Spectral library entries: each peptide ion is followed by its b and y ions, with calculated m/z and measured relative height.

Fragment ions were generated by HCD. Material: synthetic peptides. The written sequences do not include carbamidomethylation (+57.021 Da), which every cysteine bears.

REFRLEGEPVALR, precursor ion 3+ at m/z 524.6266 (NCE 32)
<pre>
175.119:977 y1
278.184:412 y5^2+
286.151:176 b2
288.203:49 y2
295.164:244 b4^2+
351.706:40 b5^2+
359.240:175 y3
416.227:308 b6^2+
433.219:41 b3
444.738:82 b7^2+
458.309:115 y4
509.259:890 b8^2+
555.361:999 y5
557.786:136 b9^2+
570.330:22 y10^2+
589.320:8 b4
607.320:398 b10^2+
642.838:856 b11^2+
643.864:477 y11^2+
684.404:34 y6
699.380:420 b12^2+
708.386:284 y12^2+
741.425:227 y7
870.468:52 y8
983.552:54 y9
1284.670:6 b11
</pre>

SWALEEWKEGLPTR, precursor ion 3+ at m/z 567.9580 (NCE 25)
<pre>
175.119:7 y1
187.113:9 y3^2+
243.655:1 y4^2+
274.119:222 b2
276.167:2 y2
345.156:56 b3
373.219:62 y3
400.735:11 y7^2+
458.240:7 b4
486.303:6 y4
493.775:29 y8^2+
515.753:1 b8^2+
543.325:34 y5
558.296:27 y9^2+
580.275:3 b9^2+
587.282:3 b5
608.785:4 b10^2+
622.817:107 y10^2+
665.327:1 b11^2+
672.367:44 y6
679.359:211 y11^2+
714.878:999 y12^2+
716.325:3 b6
800.462:16 y7
807.917:19 y13^2+
902.404:2 b7
986.542:10 y8
1115.584:3 y9
1216.563:4 b10
1244.627:4 y10
1329.647:1 b11
</pre>

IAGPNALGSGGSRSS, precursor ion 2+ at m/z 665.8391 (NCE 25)
<pre>
185.128:116 b2
193.082:6 y2
242.150:54 b3
339.203:4 b4
349.183:19 y3
436.215:155 y4
453.246:129 b5
493.237:61 y5
524.283:187 b6
545.268:483 y12^2+
550.258:165 y6
569.802:42 b13^2+
573.779:992 y13^2+
609.297:321 y14^2+
613.318:45 b14^2+
637.290:138 y7
637.367:103 b7
694.311:999 y8
781.420:16 b9
807.396:465 y9
838.442:7 b10
878.433:145 y10
895.463:4 b11
992.476:50 y11
1089.528:61 y12
1146.550:192 y13
1217.587:49 y14
</pre>

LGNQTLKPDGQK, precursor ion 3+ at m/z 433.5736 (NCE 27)
<pre>
147.113:38 y1
171.113:51 b2
272.640:32 y5^2+
275.171:2 y2
285.156:12 b3
332.193:79 y3
336.687:17 y6^2+
393.229:7 y7^2+
413.214:10 b4
443.753:39 y8^2+
447.220:12 y4
507.783:48 y9^2+
512.775:8 b10^2+
514.262:25 b5
544.273:220 y5
564.804:172 y10^2+
576.804:11 b11^2+
593.315:999 y11^2+
627.346:6 b6
672.367:66 y6
785.452:44 y7
886.499:65 y8
1014.558:7 y9
1024.542:1 b10
</pre>

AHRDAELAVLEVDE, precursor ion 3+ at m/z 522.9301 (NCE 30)
<pre>
148.060:393 y1
209.103:9 b2
263.087:474 y2
340.659:12 b6^2+
362.156:26 y3
397.201:97 b7^2+
432.720:766 b8^2+
480.231:14 b4
482.254:999 b9^2+
538.796:314 b10^2+
603.317:275 b11^2+
652.852:28 b12^2+
680.311:31 b6
710.365:15 b13^2+
793.395:54 b7
864.432:246 b8
963.501:317 b9
1076.585:51 b10
1205.627:51 b11
</pre>

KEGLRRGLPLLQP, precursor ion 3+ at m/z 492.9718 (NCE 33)
<pre>
116.071:706 y1
244.129:8 y2
399.241:8 b7^2+
455.783:27 b8^2+
504.309:38 b9^2+
560.851:749 b10^2+
584.352:4 b5
610.385:8 y11^2+
617.393:999 b11^2+
674.907:10 y12^2+
681.422:700 b12^2+
1120.695:3 b10
1233.779:6 b11
</pre>

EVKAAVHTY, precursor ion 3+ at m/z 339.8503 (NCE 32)
<pre>
182.081:541 y1
283.129:384 y2
395.216:58 y7^2+
420.188:999 y3
519.256:210 y4
590.293:192 y5
661.330:130 y6
</pre>